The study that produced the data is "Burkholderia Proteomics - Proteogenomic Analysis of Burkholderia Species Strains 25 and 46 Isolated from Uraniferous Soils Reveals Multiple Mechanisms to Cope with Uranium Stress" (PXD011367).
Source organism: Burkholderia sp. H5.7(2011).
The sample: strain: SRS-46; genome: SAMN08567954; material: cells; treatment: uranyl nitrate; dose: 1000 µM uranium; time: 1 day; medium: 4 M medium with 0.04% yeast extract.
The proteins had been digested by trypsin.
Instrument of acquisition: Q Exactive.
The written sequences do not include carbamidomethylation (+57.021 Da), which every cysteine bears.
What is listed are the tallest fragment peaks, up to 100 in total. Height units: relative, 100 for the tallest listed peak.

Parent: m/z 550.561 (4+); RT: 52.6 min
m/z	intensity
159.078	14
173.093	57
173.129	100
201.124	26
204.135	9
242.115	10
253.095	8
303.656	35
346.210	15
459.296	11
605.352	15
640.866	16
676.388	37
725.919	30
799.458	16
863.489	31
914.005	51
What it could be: {"TASITGAFVAAHDAVSKLIAAGK": "very strong"}
Modified residues: none
Matched intensity: 93%
Backbone bonds with an ion: 11 of 22
Measured neutral mass: 2198.215 Da
Residues whose order the peaks leave open: T1-A2, S3-I4, G6-A7, H12-L18, G22-K23
Ions assigned: AS internal = 159.078, b_2 = 173.093, SI-CO internal = 173.129, SI internal = 201.124, y_2 = 204.135, b_3-H2O = 242.115, HD internal = 253.095, y_4 = 346.210, y_5 = 459.296, y_12 2+ = 605.352, y_13 2+ = 640.866, y_14 2+ = 676.388, y_15 2+ = 725.919, y_16 2+ = 799.458, y_18 2+ = 863.489, y_19 2+ = 914.005